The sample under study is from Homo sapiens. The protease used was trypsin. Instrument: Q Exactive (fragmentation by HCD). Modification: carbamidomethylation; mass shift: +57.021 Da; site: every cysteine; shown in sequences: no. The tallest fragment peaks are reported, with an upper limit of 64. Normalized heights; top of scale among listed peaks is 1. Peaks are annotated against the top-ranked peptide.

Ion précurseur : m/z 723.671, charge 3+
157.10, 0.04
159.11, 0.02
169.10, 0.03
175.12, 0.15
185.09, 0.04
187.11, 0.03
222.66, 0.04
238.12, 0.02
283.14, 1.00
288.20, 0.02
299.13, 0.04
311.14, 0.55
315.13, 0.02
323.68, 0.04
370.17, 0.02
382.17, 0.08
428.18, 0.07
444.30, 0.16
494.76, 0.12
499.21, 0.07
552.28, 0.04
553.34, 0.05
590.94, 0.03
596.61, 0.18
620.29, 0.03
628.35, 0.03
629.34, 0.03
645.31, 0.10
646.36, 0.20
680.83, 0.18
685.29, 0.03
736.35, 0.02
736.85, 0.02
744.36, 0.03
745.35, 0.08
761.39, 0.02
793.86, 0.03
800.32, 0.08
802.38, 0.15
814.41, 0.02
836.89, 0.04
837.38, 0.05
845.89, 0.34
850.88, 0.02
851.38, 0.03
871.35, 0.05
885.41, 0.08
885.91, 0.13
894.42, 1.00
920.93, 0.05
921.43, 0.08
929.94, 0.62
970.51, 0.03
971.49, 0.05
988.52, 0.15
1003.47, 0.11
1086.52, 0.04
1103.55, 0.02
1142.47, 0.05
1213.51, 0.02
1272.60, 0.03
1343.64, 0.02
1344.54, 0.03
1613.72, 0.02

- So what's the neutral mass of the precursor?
  Multiplying (m/z − 1.00728) by 3 gives a neutral mass of 2167.991 Da.

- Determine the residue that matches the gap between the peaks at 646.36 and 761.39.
  The gap amounts to 115.03; the matching residue is aspartate (D) at residue mass 115.03.

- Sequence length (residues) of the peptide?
  The peptide is 18 residues long.

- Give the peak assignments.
  y1 +R (175.12), y3 +IR (444.30), y3 2+ (222.66), y5 +SD (646.36), y5 2+ (323.68), y6 +D (761.39), y8 +NL (988.52), y8 2+ (494.76), y9 +D (1103.55), y9 2+ (552.28), y10 2+ +W (645.31), y11 2+ +A (680.83), y12 2+ +E (745.35), y13 2+ +N (802.38), y14 2+ +S (845.89), y15 2+ +P (894.42), y15 3+ (596.61), y16 2+ +A (929.94), y16 3+ (620.29), y17 2+ +F (1003.47), b2 +YF (311.14), b3 +A (382.17), y5-H2O (628.35), y6-NH3 (744.36), y8-H2O (970.51), y8-NH3 (971.49), y9-NH3 (1086.52), y10-NH3 (1272.60), y11-NH3 (1343.64), y12-H2O 2+ (736.35), y13-NH3 2+ (793.86), y14-H2O 2+ (836.89), y14-NH3 2+ (837.38), y15-H2O 2+ (885.41), y15-NH3 2+ (885.91), y16-H2O 2+ (920.93), y16-NH3 2+ (921.43), a2 (283.14), internal-PS-CO (157.10), internal-AP (169.10), internal-PS (185.09), internal-PSN (299.13), internal-NEA (315.13), internal-APSN (370.17), internal-PSNE (428.18), internal-PSNEA (499.21), internal-PSNEAW (685.29), y12-H2O 2+ M+1 (736.85)

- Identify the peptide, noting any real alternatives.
  YFAPSNEAWDNLDSDIRR
Probability: 0.99